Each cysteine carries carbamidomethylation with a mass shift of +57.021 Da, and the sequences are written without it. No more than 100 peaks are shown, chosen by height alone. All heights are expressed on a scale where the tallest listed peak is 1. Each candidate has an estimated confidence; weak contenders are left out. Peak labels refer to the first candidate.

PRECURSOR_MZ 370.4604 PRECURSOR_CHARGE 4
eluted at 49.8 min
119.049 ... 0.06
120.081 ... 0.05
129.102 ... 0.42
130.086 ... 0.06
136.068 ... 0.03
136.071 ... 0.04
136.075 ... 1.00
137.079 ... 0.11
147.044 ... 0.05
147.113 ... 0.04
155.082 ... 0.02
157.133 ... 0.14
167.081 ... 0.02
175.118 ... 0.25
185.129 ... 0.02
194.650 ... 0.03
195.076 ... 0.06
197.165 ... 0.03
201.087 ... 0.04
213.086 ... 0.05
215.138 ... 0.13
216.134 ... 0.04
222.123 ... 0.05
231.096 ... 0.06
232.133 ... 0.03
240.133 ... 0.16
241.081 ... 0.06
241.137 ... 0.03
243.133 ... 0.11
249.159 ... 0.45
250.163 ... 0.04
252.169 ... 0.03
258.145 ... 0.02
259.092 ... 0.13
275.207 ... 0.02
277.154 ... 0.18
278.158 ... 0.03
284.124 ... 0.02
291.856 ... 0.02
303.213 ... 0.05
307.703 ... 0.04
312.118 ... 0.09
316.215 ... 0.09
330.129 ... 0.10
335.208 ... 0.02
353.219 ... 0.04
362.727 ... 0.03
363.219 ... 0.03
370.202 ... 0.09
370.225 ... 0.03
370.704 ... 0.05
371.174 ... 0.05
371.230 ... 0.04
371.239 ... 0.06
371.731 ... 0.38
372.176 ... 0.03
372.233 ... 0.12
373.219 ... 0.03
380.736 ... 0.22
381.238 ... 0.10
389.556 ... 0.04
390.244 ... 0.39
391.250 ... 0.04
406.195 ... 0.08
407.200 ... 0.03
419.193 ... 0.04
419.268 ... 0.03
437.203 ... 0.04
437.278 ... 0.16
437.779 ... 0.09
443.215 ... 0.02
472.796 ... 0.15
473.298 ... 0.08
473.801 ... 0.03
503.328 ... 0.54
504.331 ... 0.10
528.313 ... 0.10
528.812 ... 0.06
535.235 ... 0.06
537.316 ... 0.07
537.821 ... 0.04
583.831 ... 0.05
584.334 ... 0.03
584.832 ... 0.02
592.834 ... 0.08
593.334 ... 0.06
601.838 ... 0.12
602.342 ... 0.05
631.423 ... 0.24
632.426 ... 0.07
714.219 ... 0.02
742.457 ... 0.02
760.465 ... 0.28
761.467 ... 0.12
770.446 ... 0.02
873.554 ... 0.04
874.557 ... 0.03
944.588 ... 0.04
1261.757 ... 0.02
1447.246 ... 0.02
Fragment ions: y1 +R at 175.118, y2 +K at 303.213, y3 +S at 390.244, y4 +L at 503.328, y4++ at 252.169, y5 +K at 631.423, y5++ at 316.215, y6 +E at 760.465, y6++ at 380.736, y7 +I at 873.554, y7++ at 437.278, y7+++ at 291.856, y8 +A at 944.588, y8++ at 472.796, y9++ +E at 537.316, y10++ +E at 601.838, b2 +YI at 277.154, b3 +E at 406.195, b4 +E at 535.235, y3-H2O at 372.233, y3-NH3 at 373.219, y5-NH3++ at 307.703, y6-H2O at 742.457, y9-H2O++ at 528.313, y10-H2O++ at 592.834, a2 at 249.159, internal AI-CO at 157.133, internal AI at 185.129, internal EA at 201.087, internal IE-CO at 215.138, internal SK at 216.134, internal EE-CO at 231.096, internal EK-H2O at 240.133, internal EE-H2O at 241.081, internal IE at 243.133, internal EK at 258.145, internal EE at 259.092, internal EEA-H2O at 312.118, internal EEA at 330.129, internal IEK-H2O at 353.219, internal IEK at 371.230, internal IEE at 372.176, internal IEEA at 443.215, immonium Y at 136.075, immonium Y isotope at 137.079, internal EK-H2O isotope at 241.137, a2 isotope at 250.163, b2 isotope at 278.158, y6++ isotope at 381.238, y3 isotope at 391.250, b3 isotope at 407.200, y7++ isotope at 437.779, y8++ isotope at 473.298, y8++ 2nd isotope at 473.801, y4 isotope at 504.331, y9-H2O++ isotope at 528.812, y9++ isotope at 537.821, y10-H2O++ isotope at 593.334, y10++ isotope at 602.342, y5 isotope at 632.426, y6 isotope at 761.467, y7 isotope at 874.557
Leading candidate: YIEEAIEKLSKR (confidence 99%)
Modified residues: none
Precursor mass error: -1.0 ppm
Bond coverage: 10 of 11
Source protein: Glutamine synthetase (GLUL, P15104)
Location: 269-280
Organism: Homo sapiens
Precursor neutral mass: 1477.812 Da
Order not shown by the fragments: Y1-I2

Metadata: The sample material stems from Homo sapiens. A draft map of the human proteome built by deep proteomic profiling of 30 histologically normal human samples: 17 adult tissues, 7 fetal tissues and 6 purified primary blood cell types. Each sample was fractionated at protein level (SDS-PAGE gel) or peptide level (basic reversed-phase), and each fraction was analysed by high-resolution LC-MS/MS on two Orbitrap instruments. Recorded for this sample: clinical group: histologically normal; time: adult; material: frontal cortex; extract: basic reversed-phase peptide fractionation; method: basic reversed-phase fractionation, LTQ Orbitrap Elite; fraction: 05. The digestion used trypsin. Precursors were fragmented using HCD.